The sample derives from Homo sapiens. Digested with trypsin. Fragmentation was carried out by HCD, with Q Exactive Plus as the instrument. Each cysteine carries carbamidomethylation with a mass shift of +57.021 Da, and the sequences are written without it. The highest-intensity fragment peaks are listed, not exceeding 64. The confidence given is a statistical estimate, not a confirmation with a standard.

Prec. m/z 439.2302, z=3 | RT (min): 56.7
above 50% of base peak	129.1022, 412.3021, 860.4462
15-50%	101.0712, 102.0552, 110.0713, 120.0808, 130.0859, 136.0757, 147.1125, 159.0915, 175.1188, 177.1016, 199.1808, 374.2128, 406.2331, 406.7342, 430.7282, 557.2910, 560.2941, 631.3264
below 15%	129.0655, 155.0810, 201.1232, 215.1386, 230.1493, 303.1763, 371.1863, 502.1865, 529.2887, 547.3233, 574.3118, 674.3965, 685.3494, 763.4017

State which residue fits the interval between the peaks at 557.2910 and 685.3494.
Gap 128.0584: glutamine (Q), residue mass 128.0586.

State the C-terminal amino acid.
Arginine, i.e. R.

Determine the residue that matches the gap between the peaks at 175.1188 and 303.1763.
The interval measures 128.0575 and matches glutamine (Q), residue mass 128.0586.

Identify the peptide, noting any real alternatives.
KAEEVQAWAQR 0.99

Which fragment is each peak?
101.0712 immonium Q, 102.0552 immonium E, 159.0915 immonium W, 175.1188 y_1, 303.1763 y_2, 374.2128 y_3, 557.2910 b_5, 560.2941 y_4, 631.3264 y_5, 685.3494 b_6

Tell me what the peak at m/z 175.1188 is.
The ion y_1 gives the peak at m/z 175.1188; it corresponds to the last residue (R), charge 1+.